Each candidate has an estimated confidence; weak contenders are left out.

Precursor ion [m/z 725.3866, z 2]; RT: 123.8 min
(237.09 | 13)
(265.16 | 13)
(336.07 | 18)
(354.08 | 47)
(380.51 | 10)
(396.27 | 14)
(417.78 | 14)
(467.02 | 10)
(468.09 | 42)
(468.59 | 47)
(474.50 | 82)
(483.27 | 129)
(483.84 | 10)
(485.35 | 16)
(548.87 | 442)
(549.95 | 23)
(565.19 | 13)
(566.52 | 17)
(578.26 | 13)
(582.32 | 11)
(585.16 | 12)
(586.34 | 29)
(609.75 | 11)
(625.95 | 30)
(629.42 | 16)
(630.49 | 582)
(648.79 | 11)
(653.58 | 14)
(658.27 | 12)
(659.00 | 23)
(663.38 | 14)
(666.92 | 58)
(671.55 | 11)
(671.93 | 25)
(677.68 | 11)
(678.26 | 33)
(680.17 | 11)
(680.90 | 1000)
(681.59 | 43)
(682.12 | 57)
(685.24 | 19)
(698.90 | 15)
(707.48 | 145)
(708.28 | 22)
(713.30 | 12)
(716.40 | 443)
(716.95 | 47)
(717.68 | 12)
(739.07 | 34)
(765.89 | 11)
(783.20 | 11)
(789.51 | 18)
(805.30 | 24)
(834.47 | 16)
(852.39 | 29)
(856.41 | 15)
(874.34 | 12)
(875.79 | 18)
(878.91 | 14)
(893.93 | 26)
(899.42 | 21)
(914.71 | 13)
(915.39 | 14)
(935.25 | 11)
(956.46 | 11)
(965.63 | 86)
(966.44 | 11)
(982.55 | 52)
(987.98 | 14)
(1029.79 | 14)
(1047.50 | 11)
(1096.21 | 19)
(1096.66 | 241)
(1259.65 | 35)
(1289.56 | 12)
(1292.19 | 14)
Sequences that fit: {"[TMTpro]-YPLSSLMYTA": "99%"}
Precursor mass error: +2.8 ppm
Cleavages seen: 6 of 9
Species: Mus musculus
Neutral mass: 1448.759 Da
Order not shown by the fragments: P2-L3, T9-A10
Ions assigned: y3 354.08, b3 678.26, p-18^2 716.40, b5 852.39, b6 965.63, b6 isotope 966.44, y9 982.55, b7 1096.66, b8 1259.65

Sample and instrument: Organism of origin: Mus musculus. Recorded for this sample: material: retina; mixed conditions: nine mouse strains at 4, 12 and 18 months, both sexes, plus pooled carrier channel. Proteins were proteolysed with trypsin. Instrument: Orbitrap Eclipse, CID. Fragment m/z values are accurate only to about 0.5.